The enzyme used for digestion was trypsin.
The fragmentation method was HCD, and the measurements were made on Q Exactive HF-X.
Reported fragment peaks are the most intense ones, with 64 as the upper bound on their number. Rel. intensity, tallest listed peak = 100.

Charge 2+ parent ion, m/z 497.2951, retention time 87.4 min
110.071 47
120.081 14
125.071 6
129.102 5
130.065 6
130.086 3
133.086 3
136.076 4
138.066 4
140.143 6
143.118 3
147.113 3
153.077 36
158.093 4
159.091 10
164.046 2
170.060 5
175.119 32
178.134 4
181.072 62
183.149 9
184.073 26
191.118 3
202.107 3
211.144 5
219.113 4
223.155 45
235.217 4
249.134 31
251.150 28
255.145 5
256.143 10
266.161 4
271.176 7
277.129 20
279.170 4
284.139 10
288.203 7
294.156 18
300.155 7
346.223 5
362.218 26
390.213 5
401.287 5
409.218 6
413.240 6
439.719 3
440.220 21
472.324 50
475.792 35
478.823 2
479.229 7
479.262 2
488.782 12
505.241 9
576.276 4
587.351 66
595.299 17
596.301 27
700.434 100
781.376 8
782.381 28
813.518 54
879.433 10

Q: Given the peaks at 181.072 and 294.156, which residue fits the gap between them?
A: Taking the difference yields 113.084, in agreement with leucine or isoleucine (L/I), residue mass 113.084.

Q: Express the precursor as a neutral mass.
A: 992.576 Da [(m/z − 1.00728) × 2].

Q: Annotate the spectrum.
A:
175.119	y1+
288.203	y2+
401.287	y3+
472.324	y4+
587.351	y5+
700.434	y6+
813.518	y7+
181.072	b1+
294.156	b2+
158.093	y1-NH3+
271.176	y2-NH3+
153.077	a1+
266.161	a2+
488.782	precursor-NH3++
300.155	int. LDA
413.240	int. ILDA
110.071	imm(H)

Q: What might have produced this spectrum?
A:
* [Carbamyl]-HILDALLR 90%

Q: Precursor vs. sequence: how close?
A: Against the calculated m/z of 497.2956, the error is -1.1 ppm.

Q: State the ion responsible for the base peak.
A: The peak at m/z 700.434 is assigned to y6+, which represents the last 6 residues (LDALLR), charge 1+.

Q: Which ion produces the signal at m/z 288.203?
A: Peak m/z 288.203 -> y2+: the last 2 residues (LR), charge 1+.